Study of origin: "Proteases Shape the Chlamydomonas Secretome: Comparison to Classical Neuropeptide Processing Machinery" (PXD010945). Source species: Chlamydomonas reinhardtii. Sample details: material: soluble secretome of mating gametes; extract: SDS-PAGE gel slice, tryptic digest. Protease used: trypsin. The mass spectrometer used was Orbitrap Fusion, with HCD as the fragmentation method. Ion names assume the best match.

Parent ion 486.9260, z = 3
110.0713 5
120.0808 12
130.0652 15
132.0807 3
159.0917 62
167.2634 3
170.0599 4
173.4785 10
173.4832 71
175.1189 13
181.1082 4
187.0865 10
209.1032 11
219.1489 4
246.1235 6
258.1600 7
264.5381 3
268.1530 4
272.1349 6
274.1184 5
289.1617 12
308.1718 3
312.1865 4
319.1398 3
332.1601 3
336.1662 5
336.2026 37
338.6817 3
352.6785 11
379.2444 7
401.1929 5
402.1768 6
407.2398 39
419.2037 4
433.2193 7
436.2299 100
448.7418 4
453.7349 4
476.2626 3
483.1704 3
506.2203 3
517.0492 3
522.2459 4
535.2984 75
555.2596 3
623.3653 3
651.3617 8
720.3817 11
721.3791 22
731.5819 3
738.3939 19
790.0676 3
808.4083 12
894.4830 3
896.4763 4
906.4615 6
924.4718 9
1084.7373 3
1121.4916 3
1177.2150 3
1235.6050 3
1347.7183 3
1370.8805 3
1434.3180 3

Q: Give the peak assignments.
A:
* 175.1189 = y1+ +R
* 289.1617 = y2+ +N
* 436.2299 = y3+ +F
* 535.2984 = y4+ +V
* 268.1530 = y4++
* 721.3791 = y5+ +W
* 808.4083 = y6+ +S
* 336.2026 = b3+ +VVH
* 407.2398 = b4+ +A
* 651.3617 = b6+ +PF
* 738.3939 = b7+ +S
* 924.4718 = b8+ +W
* 272.1349 = y2-NH3+
* 419.2037 = y3-NH3+
* 352.6785 = y5-NH3++
* 720.3817 = b7-H2O+
* 906.4615 = b8-H2O+
* 453.7349 = b8-H2O++
* 379.2444 = a4+
* 623.3653 = a6+
* 896.4763 = a8+
* 181.1082 = int HA-CO
* 209.1032 = int HA
* 246.1235 = int SW-CO
* 274.1184 = int SW
* 308.1718 = int VHA
* 332.1601 = int PFS
* 110.0713 = immonium H
* 120.0808 = immonium F
* 159.0917 = immonium W

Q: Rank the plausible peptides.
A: VVHAPFSWVFNR
Estimated confidence: almost certain